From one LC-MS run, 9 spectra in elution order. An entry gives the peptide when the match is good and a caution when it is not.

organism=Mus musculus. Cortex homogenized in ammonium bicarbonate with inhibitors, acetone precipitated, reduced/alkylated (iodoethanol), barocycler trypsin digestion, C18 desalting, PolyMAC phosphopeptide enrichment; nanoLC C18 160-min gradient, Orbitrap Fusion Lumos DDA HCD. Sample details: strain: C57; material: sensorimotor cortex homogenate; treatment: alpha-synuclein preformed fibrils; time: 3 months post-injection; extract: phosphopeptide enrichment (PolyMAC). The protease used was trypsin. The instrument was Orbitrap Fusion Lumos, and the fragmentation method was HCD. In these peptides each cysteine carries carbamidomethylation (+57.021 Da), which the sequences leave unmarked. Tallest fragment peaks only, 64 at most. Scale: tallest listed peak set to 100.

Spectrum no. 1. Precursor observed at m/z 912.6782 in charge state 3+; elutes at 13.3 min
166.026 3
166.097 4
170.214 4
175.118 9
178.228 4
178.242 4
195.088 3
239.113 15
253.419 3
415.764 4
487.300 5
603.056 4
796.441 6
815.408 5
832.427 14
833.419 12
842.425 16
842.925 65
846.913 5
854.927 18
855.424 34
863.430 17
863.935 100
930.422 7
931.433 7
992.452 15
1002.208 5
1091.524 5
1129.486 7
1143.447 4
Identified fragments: y1 +R (175.118), y4 +PSK (487.300), y8 (832.427), y9 +C (992.452), y10 +V (1091.524), b2 +HT (239.113), y8-NH3 (815.408)
Best candidate: HTPNTS[+79.9663]DNEGS[+79.9663]DTEVCGSNSPSKR
How sure: outside chance
Alternative assignments: HTPNT[+79.9663]SDNEGS[+79.9663]DTEVCGSNSPSKR [outside chance]; HTPNT[+79.9663]S[+79.9663]DNEGSDTEVCGSNSPSKR [outside chance]; HTPNTS[+79.9663]DNEGSDT[+79.9663]EVCGSNSPSKR [outside chance]
The peaks do not settle the modification site.

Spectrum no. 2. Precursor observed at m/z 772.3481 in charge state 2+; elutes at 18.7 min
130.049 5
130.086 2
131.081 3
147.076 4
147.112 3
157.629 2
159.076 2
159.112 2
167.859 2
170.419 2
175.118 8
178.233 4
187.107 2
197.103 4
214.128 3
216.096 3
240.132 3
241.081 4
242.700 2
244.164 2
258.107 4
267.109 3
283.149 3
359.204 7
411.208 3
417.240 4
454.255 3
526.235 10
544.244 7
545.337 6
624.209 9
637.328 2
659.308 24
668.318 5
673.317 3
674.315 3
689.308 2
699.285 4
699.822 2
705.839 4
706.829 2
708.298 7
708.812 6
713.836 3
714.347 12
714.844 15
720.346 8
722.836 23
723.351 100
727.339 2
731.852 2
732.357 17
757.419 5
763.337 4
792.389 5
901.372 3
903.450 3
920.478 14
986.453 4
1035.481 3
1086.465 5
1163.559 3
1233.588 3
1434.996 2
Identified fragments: y1 +K (147.112), y4 +RLE (545.337), y6 +PD (757.419), y7 +Y (920.478), y9 +QD (1163.559), b2 +GR (214.128), b5 +S[+79.9663]QD (624.209), b11^2 (699.285), y1-NH3 (130.086), y7-NH3 (903.450), b2-NH3 (197.103), b3-H3PO4 (283.149), b4-H3PO4 (411.208), b5-H3PO4 (526.235), b8-H3PO4 (901.372), p-H3PO4^2 (723.351), p-H2O^2 (763.337)
Best candidate: GRS[+79.9663]QDYPDRLEK
How sure: secure
Chemical formula: C61H99N20O25P
Intensity explained: 42%
Cleavages seen: 6 of 11
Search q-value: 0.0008

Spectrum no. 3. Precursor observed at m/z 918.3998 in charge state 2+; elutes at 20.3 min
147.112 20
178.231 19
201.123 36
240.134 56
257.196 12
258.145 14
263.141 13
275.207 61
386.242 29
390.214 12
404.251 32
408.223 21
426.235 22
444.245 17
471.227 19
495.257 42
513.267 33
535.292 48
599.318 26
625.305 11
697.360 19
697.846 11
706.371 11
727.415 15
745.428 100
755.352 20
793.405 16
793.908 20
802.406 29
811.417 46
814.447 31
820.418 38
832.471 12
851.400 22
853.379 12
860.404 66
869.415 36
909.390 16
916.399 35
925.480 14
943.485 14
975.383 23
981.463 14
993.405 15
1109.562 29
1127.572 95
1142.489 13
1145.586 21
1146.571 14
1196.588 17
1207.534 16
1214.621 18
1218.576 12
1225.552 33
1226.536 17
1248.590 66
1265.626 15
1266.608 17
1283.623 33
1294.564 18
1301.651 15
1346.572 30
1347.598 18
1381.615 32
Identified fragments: y1 +K (147.112), y2 +K (275.207), y3 +E (404.251), y4 +M (535.292), y6 +PL (745.428), y10 (1225.552), b4 (444.245), y2-H2O (257.196), y3-H2O (386.242), y6-H2O (727.415), y7-H3PO4 (814.447), y8-H3PO4 (943.485), y10-H3PO4 (1127.572), y10-H2O (1207.534), y11-H3PO4 (1294.564), y12-H3PO4 (1381.615), y13-H3PO4^2 (755.352), b4-H2O (426.235), b5-H3PO4 (513.267), a2 (201.123), p-H3PO4^2 (869.415), p-H2O^2 (909.390), int(EK-H2O) (240.134), int(EK) (258.145), int(PLME) (471.227), int(PLMEK) (599.318)
Best candidate: EVKSS[+79.9663]PSES[+79.9663]PLMEKK
How sure: probable
Alternative assignments: EVKS[+79.9663]SPSES[+79.9663]PLMEKK [outside chance]
The peaks do not settle the modification site.
Chemical formula: C71H124N18O32P2S
Intensity explained: 50%
Cleavages seen: 7 of 14

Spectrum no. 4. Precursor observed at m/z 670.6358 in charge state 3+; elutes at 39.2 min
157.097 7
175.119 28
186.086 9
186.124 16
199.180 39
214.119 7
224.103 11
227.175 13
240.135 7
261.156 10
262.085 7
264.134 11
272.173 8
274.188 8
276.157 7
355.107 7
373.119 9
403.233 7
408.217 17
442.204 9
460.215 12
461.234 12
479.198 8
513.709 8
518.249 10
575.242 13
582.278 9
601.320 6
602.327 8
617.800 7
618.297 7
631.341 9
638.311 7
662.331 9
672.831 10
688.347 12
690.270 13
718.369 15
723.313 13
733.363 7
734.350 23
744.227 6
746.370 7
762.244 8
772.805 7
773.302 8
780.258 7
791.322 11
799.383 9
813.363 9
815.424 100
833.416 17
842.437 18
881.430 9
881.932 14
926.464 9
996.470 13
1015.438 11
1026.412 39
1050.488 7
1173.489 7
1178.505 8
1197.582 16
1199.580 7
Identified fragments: y1 +R (175.119), y2 +V (274.188), y3 +E (403.233), y4 +D (518.249), y5 +I (631.341), y6 +S (718.369), y7 +P (815.424), y7^2 (408.217), b7 (780.258), b13^2 (690.270), y8-NH3 (926.464), b7-H2O (762.244)
Best candidate: GHS[+79.9663]ETSTLSSQPSIDEVR
How sure: outside chance
Alternative assignments: GHSET[+79.9663]STLSSQPSIDEVR [outside chance]; GHSETS[+79.9663]TLSSQPSIDEVR [outside chance]; GHSETST[+79.9663]LSSQPSIDEVR [outside chance]
The peaks do not settle the modification site.
Probable second peptide in the scan: NVDKNDEAEYVCIAENK (3+), giving b2 (214.119), y2 (261.156), y4 (461.234), y6 (734.350), y7 (833.416), b9 (1015.438)

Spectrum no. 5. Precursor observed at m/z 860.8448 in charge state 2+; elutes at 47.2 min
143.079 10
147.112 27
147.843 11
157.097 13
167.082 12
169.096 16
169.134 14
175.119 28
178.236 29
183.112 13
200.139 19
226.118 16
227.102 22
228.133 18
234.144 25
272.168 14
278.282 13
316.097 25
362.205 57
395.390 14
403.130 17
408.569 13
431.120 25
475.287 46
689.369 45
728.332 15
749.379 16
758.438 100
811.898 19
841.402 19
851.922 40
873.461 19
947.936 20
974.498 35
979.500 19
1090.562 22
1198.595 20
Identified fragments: y1 +K (147.112), y2 +S (234.144), y4 +GA (362.205), y5 +L (475.287), y8 +PSV (758.438), y9 +D (873.461), y10 +T (974.498), b3-H2O (316.097), b4-H3PO4 (403.130)
Best candidate: MSDS[+79.9663]MDTDPSVLGASK
How sure: uncertain
Alternative assignments: MS[+79.9663]DSMDTDPSVLGASK [uncertain]
The peaks do not settle the modification site.

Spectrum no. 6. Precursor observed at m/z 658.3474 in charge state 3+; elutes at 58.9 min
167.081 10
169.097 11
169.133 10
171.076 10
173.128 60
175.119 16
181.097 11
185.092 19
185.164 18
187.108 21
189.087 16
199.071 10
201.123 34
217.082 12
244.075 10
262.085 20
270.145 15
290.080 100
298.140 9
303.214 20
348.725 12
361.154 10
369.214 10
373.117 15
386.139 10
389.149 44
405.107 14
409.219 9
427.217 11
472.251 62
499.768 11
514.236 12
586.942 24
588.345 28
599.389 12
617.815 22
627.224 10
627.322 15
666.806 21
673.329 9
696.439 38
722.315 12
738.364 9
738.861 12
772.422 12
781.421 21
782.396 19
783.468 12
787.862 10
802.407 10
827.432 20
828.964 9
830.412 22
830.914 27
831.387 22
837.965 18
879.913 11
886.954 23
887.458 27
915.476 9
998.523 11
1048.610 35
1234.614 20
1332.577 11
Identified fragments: y1 +R (175.119), y5 (599.389), y6 +P (696.439), y6^2 (348.725), y7 +S (783.468), y10 +PPA (1048.610), y15^2 (830.412), y16^2 +I (886.954), b2 +SL (201.123), y15-H3PO4^2 (781.421), y16-H3PO4^2 (837.965), b8-H3PO4 (827.432), a2 (173.128), y15^2 13C (830.914), y16^2 13C (887.458)
Best candidate: SLISNRSS[+79.9663]PPASPTIIPR
How sure: favoured
Alternative assignments: SLISNRS[+79.9663]SPPASPTIIPR [outside chance]
The peaks do not settle the modification site.

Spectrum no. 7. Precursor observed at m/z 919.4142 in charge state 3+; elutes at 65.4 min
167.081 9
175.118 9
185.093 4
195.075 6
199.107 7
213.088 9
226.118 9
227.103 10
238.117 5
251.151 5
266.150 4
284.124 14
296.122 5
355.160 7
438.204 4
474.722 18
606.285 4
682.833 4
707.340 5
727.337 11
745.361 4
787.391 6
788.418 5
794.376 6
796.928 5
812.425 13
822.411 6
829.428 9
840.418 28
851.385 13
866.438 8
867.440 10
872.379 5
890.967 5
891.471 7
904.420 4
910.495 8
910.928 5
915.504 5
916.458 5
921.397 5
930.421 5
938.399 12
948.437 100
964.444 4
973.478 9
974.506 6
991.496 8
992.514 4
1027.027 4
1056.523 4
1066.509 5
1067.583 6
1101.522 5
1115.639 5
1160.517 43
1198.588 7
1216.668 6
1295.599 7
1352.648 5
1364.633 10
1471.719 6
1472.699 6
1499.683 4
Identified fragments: y1 +R (175.118), y8 (916.458), y9 +G (973.478), y11 +PQ (1198.588), b2 +LH (251.151), y13-H3PO4^2 (682.833)
Best candidate: LHLES[+79.9663]PQPSPQPS[+79.9663]PQGAGNVDVWR
How sure: uncertain
Alternative assignments: LHLESPQPS[+79.9663]PQPS[+79.9663]PQGAGNVDVWR [outside chance]; LHLES[+79.9663]PQPS[+79.9663]PQPSPQGAGNVDVWR [outside chance]
The peaks do not settle the modification site.

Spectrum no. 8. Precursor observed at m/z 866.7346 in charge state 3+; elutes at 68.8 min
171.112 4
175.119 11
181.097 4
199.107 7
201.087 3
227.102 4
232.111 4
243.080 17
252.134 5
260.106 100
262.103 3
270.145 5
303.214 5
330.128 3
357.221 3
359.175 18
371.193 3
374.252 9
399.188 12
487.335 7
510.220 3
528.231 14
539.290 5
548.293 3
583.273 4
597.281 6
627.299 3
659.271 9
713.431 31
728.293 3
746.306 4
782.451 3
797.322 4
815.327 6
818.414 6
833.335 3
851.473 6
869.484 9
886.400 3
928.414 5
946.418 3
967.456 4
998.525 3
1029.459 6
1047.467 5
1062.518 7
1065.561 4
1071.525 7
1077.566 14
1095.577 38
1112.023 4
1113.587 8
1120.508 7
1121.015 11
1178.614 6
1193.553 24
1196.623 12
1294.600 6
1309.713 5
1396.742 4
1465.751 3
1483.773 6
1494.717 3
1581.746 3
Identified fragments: y1 +R (175.119), y2 +K (303.214), y3 +A (374.252), y4 +L (487.335), y6 +PE (713.431), y6^2 (357.221), y8 +SS[+79.9663] (967.456), y10 +PE (1193.553), y10^2 (597.281), y11 +T (1294.600), y13 +SL (1494.717), y14 +S (1581.746), y20^2 (1120.508), b2 +MQ (260.106), b3 +V (359.175), b8 (886.400), y7-H3PO4 (782.451), y8-H3PO4 (869.484), y9-H3PO4 (998.525), y10-H3PO4 (1095.577), y10-H3PO4^2 (548.293), y11-H3PO4 (1196.623), y12-H3PO4 (1309.713), y13-H3PO4 (1396.742), y14-H3PO4 (1483.773), y20-H3PO4^2 (1071.525), b2-NH3 (243.080), a2 (232.111), int(PT-CO) (171.112), int(PT-H2O) (181.097), int(PT) (199.107), int(AE) (201.087), int(PE) (227.102), int(PTA-H2O) (252.134), int(PTA) (270.145), int(AEE) (330.128), int(PTAE) (399.188), int(PTAEE) (528.231), int(PTAEEM) (659.271), y20^2 13C (1121.015)
Best candidate: MQVPTAEEMSSLTPESS[+79.9663]PELAKR
How sure: probable
Alternative assignments: MQVPTAEEMSSLTPES[+79.9663]SPELAKR [outside chance]
The peaks do not settle the modification site.
Chemical formula: C105H177N28O42PS2
Intensity explained: 79%
Cleavages seen: 13 of 22
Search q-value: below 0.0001

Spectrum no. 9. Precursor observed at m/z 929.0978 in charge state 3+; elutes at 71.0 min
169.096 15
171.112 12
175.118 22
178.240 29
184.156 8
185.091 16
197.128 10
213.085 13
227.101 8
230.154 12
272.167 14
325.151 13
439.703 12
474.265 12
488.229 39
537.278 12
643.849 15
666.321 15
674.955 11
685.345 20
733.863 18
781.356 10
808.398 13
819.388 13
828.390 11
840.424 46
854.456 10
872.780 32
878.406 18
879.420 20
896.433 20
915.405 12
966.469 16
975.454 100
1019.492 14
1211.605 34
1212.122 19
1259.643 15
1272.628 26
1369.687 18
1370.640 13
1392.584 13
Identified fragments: y1 +R (175.118), y5 (537.278), y6 +E (666.321), y7 +D (781.356), y8 +P (878.406), y8^2 (439.703), y9 +P (975.454), y9^2 (488.229), y12 +PSI (1272.628), y13 +P (1369.687), y13^2 (685.345), y14^2 +P (733.863), y6-NH3^2 (325.151), b9-H3PO4 (808.398), b10-H3PO4 (879.420), p-H3PO4^3 (896.433), int(AP) (169.096), int(PS) (185.091), int(PV) (197.128), int(DP) (213.085)
Best candidate: AGS[+79.9663]GEDPVLAPSGTPPPSIPPDETFGGR
How sure: favoured
Alternative assignments: AGSGEDPVLAPSGT[+79.9663]PPPSIPPDETFGGR [outside chance]; AGSGEDPVLAPS[+79.9663]GTPPPSIPPDETFGGR [outside chance]
The peaks do not settle the modification site.